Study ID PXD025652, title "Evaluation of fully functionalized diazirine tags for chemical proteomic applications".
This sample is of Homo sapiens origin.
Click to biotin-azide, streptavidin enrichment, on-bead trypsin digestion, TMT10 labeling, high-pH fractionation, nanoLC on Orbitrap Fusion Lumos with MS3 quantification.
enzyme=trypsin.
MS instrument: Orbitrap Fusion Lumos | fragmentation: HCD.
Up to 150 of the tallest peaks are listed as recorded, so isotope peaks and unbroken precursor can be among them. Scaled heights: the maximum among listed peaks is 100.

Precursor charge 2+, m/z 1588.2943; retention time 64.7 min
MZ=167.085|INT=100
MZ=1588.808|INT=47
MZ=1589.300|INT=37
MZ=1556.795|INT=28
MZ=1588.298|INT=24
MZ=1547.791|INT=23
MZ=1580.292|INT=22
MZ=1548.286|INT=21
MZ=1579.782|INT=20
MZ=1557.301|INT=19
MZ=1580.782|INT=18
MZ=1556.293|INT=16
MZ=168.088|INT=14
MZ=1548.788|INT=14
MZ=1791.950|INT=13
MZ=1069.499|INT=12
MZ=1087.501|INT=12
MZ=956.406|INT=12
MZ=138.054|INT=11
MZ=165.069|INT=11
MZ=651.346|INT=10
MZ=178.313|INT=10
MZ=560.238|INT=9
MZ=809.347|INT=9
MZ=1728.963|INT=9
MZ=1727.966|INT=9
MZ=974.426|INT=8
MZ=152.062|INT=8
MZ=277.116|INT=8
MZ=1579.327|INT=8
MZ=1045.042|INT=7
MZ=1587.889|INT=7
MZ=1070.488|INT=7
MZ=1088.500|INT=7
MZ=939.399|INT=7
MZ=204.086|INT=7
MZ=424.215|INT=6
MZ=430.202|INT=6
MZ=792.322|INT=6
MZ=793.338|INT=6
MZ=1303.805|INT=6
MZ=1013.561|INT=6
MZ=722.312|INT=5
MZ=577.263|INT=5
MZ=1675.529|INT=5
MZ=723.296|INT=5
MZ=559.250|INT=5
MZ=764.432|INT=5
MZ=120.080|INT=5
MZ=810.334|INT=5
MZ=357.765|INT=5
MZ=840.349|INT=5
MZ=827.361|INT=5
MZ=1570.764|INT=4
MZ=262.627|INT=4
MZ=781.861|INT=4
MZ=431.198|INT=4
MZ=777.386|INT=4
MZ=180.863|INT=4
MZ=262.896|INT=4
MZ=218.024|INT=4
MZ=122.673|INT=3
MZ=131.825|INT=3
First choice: QATFEYSFIPAEPM[Oxidation]GGRPFGLVINLNYK
Reliability: 90%
Modifications: oxidation on M14 | Calculated mass: 3174.5848 Da | Precursor mass error: -3.4 ppm | Explained intensity: 56% | Backbone bonds with an ion: 8 of 27 | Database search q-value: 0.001 | Source protein: Translocon-associated protein subunit alpha (SSR1, P43307) | Residues: 151-178 | Neutral mass: 3174.574 Da | Residues the ladder does not order: Q1-E5, Y6-S7, P10-E12, P13-V22, N24-L25, N26-K28
Peak assignments:
m/z 1588.808: precursor^2+ isotope
m/z 1589.300: precursor^2+ 2nd isotope
m/z 1556.795: precursor-CH4SO^2+ isotope
m/z 1588.298: precursor^2+
m/z 1580.292: precursor-NH3^2+ isotope
m/z 1579.782: precursor-NH3^2+
m/z 1557.301: precursor-CH4SO^2+ 2nd isotope
m/z 1580.782: precursor-NH3^2+ 2nd isotope
m/z 1556.293: precursor-CH4SO^2+
m/z 1791.950: y16
m/z 1069.499: b9-H2O
m/z 1087.501: b9
m/z 956.406: b8-H2O
m/z 651.346: y5
m/z 560.238: b5-NH3
m/z 809.347: b7-H2O
m/z 1728.963: y16-CH4SO isotope
m/z 1727.966: y16-CH4SO
m/z 974.426: b8
m/z 1045.042: y19^2+
m/z 1070.488: b9-NH3
m/z 1088.500: b9 isotope
m/z 424.215: y3
m/z 430.202: b4-H2O
m/z 722.312: b6-H2O
m/z 577.263: b5
m/z 723.296: b6-NH3
m/z 559.250: b5-H2O
m/z 764.432: y6
m/z 120.080: immonium F
m/z 810.334: b7-NH3
m/z 827.361: b7
m/z 431.198: b4-NH3